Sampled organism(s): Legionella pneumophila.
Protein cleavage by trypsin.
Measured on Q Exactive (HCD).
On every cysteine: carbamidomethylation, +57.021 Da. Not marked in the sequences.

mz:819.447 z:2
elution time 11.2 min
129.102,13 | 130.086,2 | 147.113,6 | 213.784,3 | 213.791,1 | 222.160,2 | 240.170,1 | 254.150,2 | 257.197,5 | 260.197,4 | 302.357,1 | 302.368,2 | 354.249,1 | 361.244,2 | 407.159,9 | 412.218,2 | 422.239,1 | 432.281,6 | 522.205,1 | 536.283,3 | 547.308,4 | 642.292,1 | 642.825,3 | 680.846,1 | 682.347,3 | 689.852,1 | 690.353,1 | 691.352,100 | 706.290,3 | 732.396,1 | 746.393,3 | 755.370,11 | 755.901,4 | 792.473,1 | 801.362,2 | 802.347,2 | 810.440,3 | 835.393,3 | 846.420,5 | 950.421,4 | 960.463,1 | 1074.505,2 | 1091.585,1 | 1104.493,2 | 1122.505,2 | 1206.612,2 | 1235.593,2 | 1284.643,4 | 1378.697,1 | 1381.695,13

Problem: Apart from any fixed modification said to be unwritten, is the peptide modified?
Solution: No, there is none to report.

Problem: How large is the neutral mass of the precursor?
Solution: It is 1636.879 Da, since (m/z − 1.00728) × 2 gives that value.

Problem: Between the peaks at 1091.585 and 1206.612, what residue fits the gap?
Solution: The observed gap, 115.027, agrees with the residue mass of aspartate (D), 115.027.

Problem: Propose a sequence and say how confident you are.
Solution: KKPPINNPSDDATIK
Probability correct: 99%

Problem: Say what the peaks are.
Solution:
147.113 → y1
260.197 → y2
361.244 → y3
432.281 → y4
547.308 → y5
846.420 → y8
960.463 → y9
1074.505 → y10
1284.643 → y12
642.825 → y12(2+)
1381.695 → y13
691.352 → y13(2+)
257.197 → b2
354.249 → b3
792.473 → b7
1091.585 → b10
1206.612 → b11
1378.697 → b13
689.852 → b13(2+)
746.393 → b14(2+)
129.102 → y1-18
130.086 → y1-17
682.347 → y13-18(2+)
240.170 → b2-17
680.846 → b13-18(2+)
810.440 → parent-18(2+)
422.239 → int. PPIN
536.283 → int. PPINN
690.353 → b13(2+) isotope

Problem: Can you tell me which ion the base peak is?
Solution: What appears at m/z 691.352 is y13(2+), namely the last 13 residues (PPINNPSDDATIK), charge 2+.